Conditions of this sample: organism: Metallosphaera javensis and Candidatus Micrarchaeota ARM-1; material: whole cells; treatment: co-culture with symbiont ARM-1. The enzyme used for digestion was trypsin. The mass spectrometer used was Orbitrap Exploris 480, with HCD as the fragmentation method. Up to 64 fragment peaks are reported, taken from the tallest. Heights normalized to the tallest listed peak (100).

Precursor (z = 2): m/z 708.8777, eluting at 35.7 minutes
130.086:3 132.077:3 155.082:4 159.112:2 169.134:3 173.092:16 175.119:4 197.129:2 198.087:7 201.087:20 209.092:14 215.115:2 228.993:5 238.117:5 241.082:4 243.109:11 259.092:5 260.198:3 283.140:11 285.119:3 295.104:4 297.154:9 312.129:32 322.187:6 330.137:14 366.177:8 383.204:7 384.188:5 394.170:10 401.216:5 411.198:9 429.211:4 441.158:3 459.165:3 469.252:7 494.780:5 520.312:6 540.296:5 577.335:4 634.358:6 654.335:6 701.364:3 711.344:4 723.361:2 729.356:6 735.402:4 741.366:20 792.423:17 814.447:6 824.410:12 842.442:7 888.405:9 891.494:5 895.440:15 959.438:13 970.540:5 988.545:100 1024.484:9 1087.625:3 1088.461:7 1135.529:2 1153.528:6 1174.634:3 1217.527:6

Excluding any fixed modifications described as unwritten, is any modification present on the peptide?
No, nothing to report.

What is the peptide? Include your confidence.
1) GGQSVPVGTGGPYIK (prob. 99%)

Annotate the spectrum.
mz,ion
260.198,y2
520.312,y4
577.335,y5
634.358,y6
735.402,y7
792.423,y8
891.494,y9
988.545,y10
494.780,y10++
1087.625,y11
1174.634,y12
243.109,b3
330.137,b4
429.211,b5
130.086,y1-NH3
970.540,y10-H2O
312.129,b4-H2O
411.198,b5-H2O
215.115,a3
401.216,a5
155.082,internal-GP
169.134,internal-VP-CO
197.129,internal-VP
Probably co-isolated: AEEEAM(+15.99)SNAFFR [z=2] - y1 175.119, b2 201.087, y2 322.187, y4 540.296, y5 654.335, y6 741.366, y7 888.405, y8 959.438, y10 1217.527